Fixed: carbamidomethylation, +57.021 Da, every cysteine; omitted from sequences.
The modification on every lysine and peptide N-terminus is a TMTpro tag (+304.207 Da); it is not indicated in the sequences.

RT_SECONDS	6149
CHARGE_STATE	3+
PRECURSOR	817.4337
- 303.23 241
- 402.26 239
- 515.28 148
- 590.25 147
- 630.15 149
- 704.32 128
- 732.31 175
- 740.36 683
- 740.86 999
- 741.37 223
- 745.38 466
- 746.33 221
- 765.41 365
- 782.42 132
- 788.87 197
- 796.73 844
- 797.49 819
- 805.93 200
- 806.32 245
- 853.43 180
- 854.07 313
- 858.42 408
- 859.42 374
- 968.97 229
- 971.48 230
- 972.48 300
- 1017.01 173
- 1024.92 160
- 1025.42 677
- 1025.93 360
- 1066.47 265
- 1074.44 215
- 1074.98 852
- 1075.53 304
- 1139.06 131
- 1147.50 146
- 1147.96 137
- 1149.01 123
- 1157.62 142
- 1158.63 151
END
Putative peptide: TATTGGSGELNWLLDDLVQR
Estimated confidence: 90%
Modifications: only the fixed ones | Elemental formula: C100[13C]7H173N27[15N]2O36 | Monoisotopic mass: 2449.2774 Da | Mass error: +0.8 ppm | From protein: Multi-component regulatory system-11, containing roadblock/LC7 domain (KY5_1133c, A0A291Q343) | Observed mass: 2449.279 Da | Order not shown by the fragments: T1-E9
Fragment assignments: y2+ (303.23), y3+ (402.26), y4+ (515.28), y6+ (745.38), y7+ (858.42), y8+ (971.48), y9+ (1157.62), b9+ (1066.47), b10++ (590.25), b12++ (740.86), b13++ (796.73), b14++ (853.43), b16++ (968.97), b17++ (1025.42), b18++ (1074.98), b19++ (1139.06), a6+ (765.41), y6+ 13C (746.33)

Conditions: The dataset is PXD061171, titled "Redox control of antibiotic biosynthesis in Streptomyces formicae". Origin (species): Streptomyces formicae. The digest was prepared with trypsin. Tandem mass spectra were obtained on Orbitrap Eclipse by means of CID fragmentation. The fragment scans are low resolution (about ±0.5 m/z).